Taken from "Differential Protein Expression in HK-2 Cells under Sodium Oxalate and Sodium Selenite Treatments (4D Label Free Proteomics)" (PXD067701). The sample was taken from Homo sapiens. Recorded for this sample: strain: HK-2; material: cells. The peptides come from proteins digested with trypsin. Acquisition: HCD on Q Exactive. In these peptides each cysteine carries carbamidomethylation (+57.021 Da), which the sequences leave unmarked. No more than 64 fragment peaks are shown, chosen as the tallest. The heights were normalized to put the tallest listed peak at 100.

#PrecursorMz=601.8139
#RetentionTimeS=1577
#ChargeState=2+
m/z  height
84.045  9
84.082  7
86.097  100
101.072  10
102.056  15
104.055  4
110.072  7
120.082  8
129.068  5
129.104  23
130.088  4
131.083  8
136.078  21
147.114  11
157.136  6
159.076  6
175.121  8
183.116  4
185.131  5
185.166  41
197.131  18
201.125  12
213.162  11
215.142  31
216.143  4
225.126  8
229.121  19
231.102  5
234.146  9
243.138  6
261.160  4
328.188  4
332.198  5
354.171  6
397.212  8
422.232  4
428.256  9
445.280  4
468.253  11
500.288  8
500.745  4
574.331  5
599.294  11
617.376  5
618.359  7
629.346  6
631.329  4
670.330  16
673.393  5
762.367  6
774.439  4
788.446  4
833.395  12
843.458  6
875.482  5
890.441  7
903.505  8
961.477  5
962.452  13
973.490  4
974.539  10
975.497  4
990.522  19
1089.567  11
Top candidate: IAQQMMPEVR [favoured, 80%] / none of these [outside chance, 20%]
Matched peaks: 86.097 (imm. L/I), 102.056 (imm. E), 101.072 (imm. Q), 84.045 (imm. E-H2O), 500.288 (y4), 175.121 (y1), 762.367 (y6), 157.136 (a2), 185.131 (b2), 631.329 (y5), 500.745 (y8-H2O^2), 104.055 (imm. M)